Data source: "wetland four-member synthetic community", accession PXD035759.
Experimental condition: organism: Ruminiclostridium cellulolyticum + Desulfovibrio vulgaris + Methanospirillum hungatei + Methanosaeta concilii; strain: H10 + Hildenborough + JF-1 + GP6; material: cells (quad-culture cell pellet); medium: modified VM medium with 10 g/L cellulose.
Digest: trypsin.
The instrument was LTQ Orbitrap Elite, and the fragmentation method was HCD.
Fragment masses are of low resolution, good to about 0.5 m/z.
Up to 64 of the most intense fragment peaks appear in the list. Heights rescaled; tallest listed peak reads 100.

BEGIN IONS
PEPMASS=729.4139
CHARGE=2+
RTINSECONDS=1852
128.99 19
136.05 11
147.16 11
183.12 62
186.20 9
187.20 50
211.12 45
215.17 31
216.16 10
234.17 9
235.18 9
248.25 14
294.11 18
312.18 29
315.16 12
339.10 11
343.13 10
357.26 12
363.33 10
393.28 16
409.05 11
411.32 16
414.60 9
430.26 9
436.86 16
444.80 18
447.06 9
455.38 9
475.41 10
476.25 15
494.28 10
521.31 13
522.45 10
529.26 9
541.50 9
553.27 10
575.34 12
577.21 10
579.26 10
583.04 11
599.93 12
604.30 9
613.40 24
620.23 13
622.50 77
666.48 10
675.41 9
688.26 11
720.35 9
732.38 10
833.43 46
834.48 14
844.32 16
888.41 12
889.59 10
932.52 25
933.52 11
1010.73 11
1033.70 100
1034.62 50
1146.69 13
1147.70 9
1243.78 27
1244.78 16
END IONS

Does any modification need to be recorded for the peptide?
Modifications to report: none.

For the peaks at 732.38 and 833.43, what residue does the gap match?
Observed difference: 101.05. Matching residue: threonine (T). Residue mass: 101.05.

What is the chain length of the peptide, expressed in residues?
13 amino acid residues.

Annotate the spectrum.
y1 (147.16), y2 (234.17), y4 (475.41), y5 (604.30), y6 (732.38), y7 (833.43), y8 (932.52), y9 (1033.70), y10 (1146.69), y11 (1243.78), y11++ (622.50), b2 (215.17), b3 (312.18), b3-H2O (294.11), a2 (187.20), precursor-H2O++ (720.35), y7 isotope (834.48), y8 isotope (933.52), y9 isotope (1034.62), y10 isotope (1147.70), y11 isotope (1244.78)

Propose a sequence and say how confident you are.
* TLPITVTQEQISK, 99%

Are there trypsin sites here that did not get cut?
None.

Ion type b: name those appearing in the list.
b2 and b3.

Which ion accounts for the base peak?
The signal at m/z 1033.70 is annotated y9: the last 9 residues (TVTQEQISK), charge 1+.